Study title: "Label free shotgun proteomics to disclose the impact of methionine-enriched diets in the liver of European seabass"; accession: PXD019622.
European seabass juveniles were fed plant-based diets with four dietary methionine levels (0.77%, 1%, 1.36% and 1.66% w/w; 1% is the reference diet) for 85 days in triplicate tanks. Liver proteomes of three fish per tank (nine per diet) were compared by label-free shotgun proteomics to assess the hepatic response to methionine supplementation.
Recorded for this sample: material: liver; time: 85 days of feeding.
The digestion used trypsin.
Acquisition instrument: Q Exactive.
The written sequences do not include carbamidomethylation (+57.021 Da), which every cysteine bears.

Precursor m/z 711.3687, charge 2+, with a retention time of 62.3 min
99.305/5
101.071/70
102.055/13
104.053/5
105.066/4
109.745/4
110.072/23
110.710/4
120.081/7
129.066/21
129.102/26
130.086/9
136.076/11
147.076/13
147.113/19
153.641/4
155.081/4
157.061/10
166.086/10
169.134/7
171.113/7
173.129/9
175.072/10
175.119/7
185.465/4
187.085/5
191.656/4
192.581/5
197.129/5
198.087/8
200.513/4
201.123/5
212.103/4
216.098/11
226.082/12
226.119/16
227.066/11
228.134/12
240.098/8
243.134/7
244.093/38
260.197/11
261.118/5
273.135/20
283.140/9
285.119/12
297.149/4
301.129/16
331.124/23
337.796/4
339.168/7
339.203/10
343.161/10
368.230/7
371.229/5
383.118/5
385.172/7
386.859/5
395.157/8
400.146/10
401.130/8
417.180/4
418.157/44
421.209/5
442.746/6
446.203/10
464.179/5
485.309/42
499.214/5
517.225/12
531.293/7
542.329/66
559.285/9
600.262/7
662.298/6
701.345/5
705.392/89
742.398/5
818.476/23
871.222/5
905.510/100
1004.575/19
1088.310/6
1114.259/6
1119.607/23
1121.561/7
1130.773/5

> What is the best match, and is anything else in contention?
* SSQDVSIYGPQLK: 0.99

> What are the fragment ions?
y1 (147.11), y2 (260.20), y4 (485.31), y5 (542.33), y6 (705.39), y7 (818.48), y8 (905.51), y9 (1004.58), y10 (1119.61), b2 (175.07), b4 (418.16), b5 (517.23), y1-H2O (129.10), y1-NH3 (130.09), y3-NH3 (371.23), b2-H2O (157.06), b3-H2O (285.12), b4-H2O (400.15), b4-NH3 (401.13), b5-H2O (499.21), a2 (147.08), internal-GP (155.08), internal-SI-CO (173.13), internal-SQ-H2O (198.09), internal-SI (201.12), internal-SQ (216.10), internal-PQ (226.12), internal-QD (244.09), internal-GPQ (283.14), internal-SQD (331.12), internal-PQL (339.20), internal-QDV (343.16), internal-SIYG (421.21), internal-YGPQ (446.20), imm Q (101.07), imm Y (136.08)

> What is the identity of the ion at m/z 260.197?
Peak at m/z 260.197, assigned y2: the last 2 residues (LK), charge 1+.

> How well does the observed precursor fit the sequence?
The calculated m/z equals 711.3672; accordingly, the error equals +2.1 ppm.

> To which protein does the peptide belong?
Collagen type VI alpha 3 chain (A0A8C4H2E7), residues 1363 to 1375 (shared; other genes: 2).

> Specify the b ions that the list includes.
b2, b4 and b5.